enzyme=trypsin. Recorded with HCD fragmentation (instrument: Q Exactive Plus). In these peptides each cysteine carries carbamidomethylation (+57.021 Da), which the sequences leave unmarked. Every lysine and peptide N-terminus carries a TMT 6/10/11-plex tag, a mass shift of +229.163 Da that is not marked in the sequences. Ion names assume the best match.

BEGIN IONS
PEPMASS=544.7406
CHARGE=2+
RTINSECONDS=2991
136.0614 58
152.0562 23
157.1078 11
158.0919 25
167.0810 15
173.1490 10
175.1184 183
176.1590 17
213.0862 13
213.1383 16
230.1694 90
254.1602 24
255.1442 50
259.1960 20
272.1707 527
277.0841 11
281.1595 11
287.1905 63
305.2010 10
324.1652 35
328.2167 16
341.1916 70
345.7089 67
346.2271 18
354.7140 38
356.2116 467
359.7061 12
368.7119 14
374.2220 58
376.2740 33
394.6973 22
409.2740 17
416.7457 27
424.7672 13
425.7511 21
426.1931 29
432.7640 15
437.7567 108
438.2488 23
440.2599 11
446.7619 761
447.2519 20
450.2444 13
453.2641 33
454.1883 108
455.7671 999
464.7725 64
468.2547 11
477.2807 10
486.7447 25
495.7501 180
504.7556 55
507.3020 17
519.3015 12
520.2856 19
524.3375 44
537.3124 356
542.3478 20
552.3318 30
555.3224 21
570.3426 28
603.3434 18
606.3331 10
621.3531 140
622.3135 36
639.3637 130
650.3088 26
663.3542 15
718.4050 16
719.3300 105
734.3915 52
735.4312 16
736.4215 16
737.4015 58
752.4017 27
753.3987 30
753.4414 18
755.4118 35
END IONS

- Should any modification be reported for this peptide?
  Yes, this peptide has phosphorylation on S2 and phosphorylation on S5.

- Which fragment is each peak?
  175.1184 y1, 272.1707 y2, 287.1905 b1, 454.1883 b2, 650.3088 b4, 157.1078 y1-H2O, 158.0919 y1-NH3, 254.1602 y2-H2O, 255.1442 y2-NH3, 341.1916 y3-H3PO4, 440.2599 y4-H3PO4, 537.3124 y5-H3PO4, 356.2116 b2-H3PO4, 453.2641 b3-H3PO4, 552.3318 b4-H3PO4, 719.3300 b5-H3PO4, 259.1960 a1, 426.1931 a2, 622.3135 a4, 495.7501 precursor-H3PO4++, 230.1694 whole tag

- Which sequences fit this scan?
  * GS[Phospho]PVS[Phospho]PR, 99%